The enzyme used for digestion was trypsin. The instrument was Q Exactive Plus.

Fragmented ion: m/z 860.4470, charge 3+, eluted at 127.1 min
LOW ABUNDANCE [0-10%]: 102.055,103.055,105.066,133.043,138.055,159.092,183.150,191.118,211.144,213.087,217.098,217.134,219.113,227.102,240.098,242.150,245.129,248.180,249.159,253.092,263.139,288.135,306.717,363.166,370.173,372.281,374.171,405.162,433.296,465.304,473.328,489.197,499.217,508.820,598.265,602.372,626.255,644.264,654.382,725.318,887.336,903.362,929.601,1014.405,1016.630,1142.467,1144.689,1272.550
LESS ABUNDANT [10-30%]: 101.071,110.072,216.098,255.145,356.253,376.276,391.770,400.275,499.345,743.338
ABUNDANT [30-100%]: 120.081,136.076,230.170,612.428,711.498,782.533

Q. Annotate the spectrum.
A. 255.15 [y2+ +HV], 370.17 [y3+ +D], 499.22 [y4+ +E], 743.34 [y6+ +PF], 903.36 [y7+ +C(cam)], 1272.55 [y10+ +LQQ], 400.28 [b2+ +(tmt)-GL], 499.35 [b3+ +V], 612.43 [b4+ +L], 711.50 [b5+ +V], 782.53 [b6+ +A], 929.60 [b7+ +F], 1016.63 [b8+ +S], 1144.69 [b9+ +Q], 725.32 [y6-H2O+], 363.17 [y6-H2O++], 1014.41 [y8-NH3+], 1142.47 [y9-NH3+], 372.28 [a2+], 191.12 [internal-AF-CO], 216.10 [internal-SQ], 217.13 [internal-PF-CO], 219.11 [internal-AF], 242.15 [internal-LQ], 245.13 [internal-PF], 253.09 [internal-DH], 374.17 [internal-PFE], 405.16 [internal-C(cam)PF], 489.20 [internal-PFED], 626.26 [internal-PFEDH], 101.07 [Imm-Q], 102.06 [Imm-E], 110.07 [Imm-H], 120.08 [Imm-F], 133.04 [Imm-C(cam)], 136.08 [Imm-Y], 230.17 [whole tag]

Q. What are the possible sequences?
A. (tmt)-GLVLVAFSQYLQQC(cam)PFEDHV
Est. probability: 0.99

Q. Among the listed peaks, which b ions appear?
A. b2, b3, b4, b5, b6, b7, b8 and b9.